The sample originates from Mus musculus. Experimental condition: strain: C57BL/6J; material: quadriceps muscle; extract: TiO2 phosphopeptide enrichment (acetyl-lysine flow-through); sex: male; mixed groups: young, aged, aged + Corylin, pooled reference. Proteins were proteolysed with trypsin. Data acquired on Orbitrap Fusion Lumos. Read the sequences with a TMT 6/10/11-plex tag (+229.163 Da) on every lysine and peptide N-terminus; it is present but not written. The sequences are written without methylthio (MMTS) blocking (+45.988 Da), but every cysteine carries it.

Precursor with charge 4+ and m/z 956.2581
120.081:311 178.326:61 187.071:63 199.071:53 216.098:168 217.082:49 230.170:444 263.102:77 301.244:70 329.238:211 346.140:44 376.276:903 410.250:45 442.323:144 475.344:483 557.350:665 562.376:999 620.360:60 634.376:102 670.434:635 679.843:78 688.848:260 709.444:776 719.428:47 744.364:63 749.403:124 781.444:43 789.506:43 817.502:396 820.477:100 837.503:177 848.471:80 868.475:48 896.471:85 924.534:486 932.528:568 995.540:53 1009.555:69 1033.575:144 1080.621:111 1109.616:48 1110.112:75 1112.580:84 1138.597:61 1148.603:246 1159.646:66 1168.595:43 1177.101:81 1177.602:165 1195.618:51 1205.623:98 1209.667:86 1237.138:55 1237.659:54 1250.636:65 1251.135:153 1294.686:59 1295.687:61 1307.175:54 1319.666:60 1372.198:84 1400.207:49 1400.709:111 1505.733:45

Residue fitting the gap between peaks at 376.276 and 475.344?
Delta = 99.068; match: valine (V) (residue mass 99.068).

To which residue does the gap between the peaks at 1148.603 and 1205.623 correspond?
Peak-to-peak difference 57.020; matches glycine (G), residue mass 57.021.

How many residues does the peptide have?
It contains 28 residues.

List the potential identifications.
VIDIFDTDGNGEVDFKEFIEGVSQFSVK (0.99)

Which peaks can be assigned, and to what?
imm(F): 120.081
internal GE: 187.071
internal DT-18: 199.071
internal SQ: 216.098
internal DT: 217.082
whole tag: 230.170
internal FD: 263.102
a1: 301.244
b1: 329.238
y1: 376.276
y5-18^2+: 410.250
b2: 442.323
y2: 475.344
b3: 557.350
y3: 562.376
internal DFK: 620.360
internal FKE: 634.376
b4: 670.434
y4: 709.444
internal VDFK: 719.428
internal DFKE: 749.403
internal FKEF: 781.444
a5: 789.506
b5: 817.502
y5-17: 820.477
y5: 837.503
y6: 924.534
b6: 932.528
b7: 1033.575
y8: 1080.621
y15^2+: 1109.616
y15^2+ iso1: 1110.112
b16^2+: 1112.580
b8: 1148.603
b17-17^2+: 1168.595
b17^2+: 1177.101
b17^2+ iso1: 1177.602
b9: 1205.623
y9: 1209.667
b18^2+: 1250.636
b18^2+ iso1: 1251.135
b19^2+: 1307.175
b10: 1319.666
b21^2+: 1400.207
b21^2+ iso1: 1400.709
b12: 1505.733

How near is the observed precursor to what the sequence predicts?
theoretical_mz=956.2578; error=+0.3 ppm.

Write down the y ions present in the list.
y1, y2, y3, y4, y5, y6, y8, y9 and y15.